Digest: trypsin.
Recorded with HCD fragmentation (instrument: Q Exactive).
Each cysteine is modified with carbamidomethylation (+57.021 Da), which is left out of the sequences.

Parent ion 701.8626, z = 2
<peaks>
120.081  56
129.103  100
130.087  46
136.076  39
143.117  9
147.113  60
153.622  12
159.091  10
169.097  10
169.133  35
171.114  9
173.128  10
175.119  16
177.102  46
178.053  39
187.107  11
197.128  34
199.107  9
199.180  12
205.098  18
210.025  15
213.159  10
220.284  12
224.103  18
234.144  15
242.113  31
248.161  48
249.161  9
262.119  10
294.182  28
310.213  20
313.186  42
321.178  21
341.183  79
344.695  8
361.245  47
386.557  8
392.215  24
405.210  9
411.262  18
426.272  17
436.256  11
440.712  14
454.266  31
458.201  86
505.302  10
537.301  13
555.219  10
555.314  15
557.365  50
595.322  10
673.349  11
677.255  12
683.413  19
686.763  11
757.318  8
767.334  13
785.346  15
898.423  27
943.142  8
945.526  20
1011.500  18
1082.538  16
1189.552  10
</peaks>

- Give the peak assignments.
  y1 (147.113), y2 (234.144), y3 (321.178), y4 (392.215), y5 (505.302), y9 (945.526), b4 (458.201), b7 (785.346), b8 (898.423), b9 (1011.500), b10 (1082.538), y1-H2O (129.103), y1-NH3 (130.087), b7-H2O (767.334), b8-H2O^2 (440.712)

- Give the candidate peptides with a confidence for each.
  REGDPETLIASSK (confidence 0.99)